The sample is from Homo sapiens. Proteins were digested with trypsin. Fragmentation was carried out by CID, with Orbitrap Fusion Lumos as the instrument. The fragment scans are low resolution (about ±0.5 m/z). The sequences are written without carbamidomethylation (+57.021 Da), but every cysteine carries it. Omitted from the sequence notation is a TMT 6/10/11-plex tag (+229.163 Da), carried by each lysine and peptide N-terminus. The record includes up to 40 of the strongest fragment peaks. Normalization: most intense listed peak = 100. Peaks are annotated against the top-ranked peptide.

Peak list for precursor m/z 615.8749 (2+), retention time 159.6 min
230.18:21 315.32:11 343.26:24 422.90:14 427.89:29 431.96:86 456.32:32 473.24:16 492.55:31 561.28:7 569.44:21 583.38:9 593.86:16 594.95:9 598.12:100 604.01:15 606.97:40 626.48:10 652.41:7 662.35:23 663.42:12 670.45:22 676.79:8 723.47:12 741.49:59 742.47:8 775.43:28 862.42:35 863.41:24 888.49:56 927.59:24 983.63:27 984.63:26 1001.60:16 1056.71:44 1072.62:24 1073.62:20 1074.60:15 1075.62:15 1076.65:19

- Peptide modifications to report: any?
  Negative.

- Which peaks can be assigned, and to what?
  a1 (315.32), b1 (343.26), b2 (456.32), y3-NH3 (473.24), y4 (561.28), b3 (569.44), p-H2O++ (606.97), b4-H2O (652.41), y5 (662.35), y5 M+1 (663.42), b4 (670.45), b5-H2O (723.47), b5 (741.49), b5 M+1 (742.47), y6 (775.43), y7 (888.49), b6 (927.59), b7 (1056.71)

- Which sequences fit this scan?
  {"LLITAWER": 0.99}

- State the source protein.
  E3 ubiquitin-protein ligase DTX1 (DTX1, Q86Y01), residues 550 to 557.